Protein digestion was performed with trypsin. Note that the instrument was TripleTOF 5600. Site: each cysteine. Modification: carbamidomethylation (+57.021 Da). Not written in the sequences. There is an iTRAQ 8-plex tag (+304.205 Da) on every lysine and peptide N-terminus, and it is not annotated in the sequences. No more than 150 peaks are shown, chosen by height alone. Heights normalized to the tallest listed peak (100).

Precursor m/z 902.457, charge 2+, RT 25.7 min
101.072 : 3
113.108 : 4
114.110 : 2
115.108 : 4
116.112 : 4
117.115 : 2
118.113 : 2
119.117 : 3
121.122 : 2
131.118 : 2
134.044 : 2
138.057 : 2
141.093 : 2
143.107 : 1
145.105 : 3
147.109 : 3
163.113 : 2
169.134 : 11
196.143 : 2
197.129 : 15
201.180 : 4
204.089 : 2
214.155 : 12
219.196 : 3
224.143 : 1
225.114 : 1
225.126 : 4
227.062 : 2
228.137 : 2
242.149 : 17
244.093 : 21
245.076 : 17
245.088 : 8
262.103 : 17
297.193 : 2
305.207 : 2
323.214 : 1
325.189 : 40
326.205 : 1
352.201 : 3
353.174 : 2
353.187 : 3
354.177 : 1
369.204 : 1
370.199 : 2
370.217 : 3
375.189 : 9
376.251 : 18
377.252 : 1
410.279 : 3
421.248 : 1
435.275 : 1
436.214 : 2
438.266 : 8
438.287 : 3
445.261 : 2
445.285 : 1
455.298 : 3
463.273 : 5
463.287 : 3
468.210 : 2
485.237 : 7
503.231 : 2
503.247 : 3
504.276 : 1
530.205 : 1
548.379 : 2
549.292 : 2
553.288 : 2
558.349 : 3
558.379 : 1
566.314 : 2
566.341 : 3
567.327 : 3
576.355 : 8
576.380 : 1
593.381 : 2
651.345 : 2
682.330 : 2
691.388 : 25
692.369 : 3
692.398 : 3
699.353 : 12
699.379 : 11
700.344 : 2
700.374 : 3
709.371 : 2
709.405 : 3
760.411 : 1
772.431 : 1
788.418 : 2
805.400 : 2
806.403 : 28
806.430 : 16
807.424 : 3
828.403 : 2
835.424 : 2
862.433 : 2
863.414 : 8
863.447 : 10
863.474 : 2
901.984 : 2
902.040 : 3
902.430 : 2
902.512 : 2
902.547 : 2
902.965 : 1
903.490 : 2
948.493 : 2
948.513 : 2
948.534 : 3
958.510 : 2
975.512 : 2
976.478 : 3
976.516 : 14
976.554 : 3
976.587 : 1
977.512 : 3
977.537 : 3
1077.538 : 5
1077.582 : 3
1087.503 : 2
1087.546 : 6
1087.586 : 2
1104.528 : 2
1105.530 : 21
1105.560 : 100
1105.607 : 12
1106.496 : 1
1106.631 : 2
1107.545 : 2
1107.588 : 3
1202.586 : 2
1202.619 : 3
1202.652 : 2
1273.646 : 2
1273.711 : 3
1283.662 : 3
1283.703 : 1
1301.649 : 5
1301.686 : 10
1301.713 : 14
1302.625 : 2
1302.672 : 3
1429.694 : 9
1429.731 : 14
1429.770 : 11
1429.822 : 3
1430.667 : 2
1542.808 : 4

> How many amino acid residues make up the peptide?
The peptide has 14 residues.

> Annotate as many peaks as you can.
Imm-Q = 101.072, reporter ion = 113.108, reporter ion = 114.110, reporter ion = 115.108, reporter ion = 116.112, reporter ion = 117.115, reporter ion = 118.113, reporter ion = 119.117, reporter ion = 121.122, y1 = 134.044, int PV-CO = 169.134, int PV = 197.129, int QI-CO = 214.155, int QI = 242.149, y2-H2O = 244.093, y2-NH3 = 245.076, y2 = 262.103, int PVQ = 325.189, y3 = 375.189, b1 = 376.251, b1 13C = 377.252, b2 = 463.287, y4-H2O = 485.237, y4 = 503.247, a3 = 548.379, b3-H2O = 558.349, b3 = 576.355, y6-NH3 = 682.330, b4 = 691.388, y6 = 699.379, b5-H2O = 788.418, b5 = 806.430, y7 = 828.403, b6 = 863.447, a7 = 948.534, b7-H2O = 958.510, b7 = 976.516, b7 13C = 977.512, b8-H2O = 1087.546, b8 = 1105.560, b9 = 1202.619, b10-H2O = 1283.662, b10 = 1301.686, b11 = 1429.731, b12 = 1542.808

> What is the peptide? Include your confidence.
ASIDN[Deamidated]GLEPVQIQD [almost certain, 99%]

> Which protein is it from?
Uncharacterized protein (Ahy_A05g021779, A0A445CYG4), residues 349 to 362 (other genes whose proteins hold it: 1).

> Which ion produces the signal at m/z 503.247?
The peak at m/z 503.247 is assigned to y4, which represents the last 4 residues (QIQD), charge 1+.

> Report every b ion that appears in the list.
b1, b2, b3, b4, b5, b6, b7, b8, b9, b10, b11 and b12.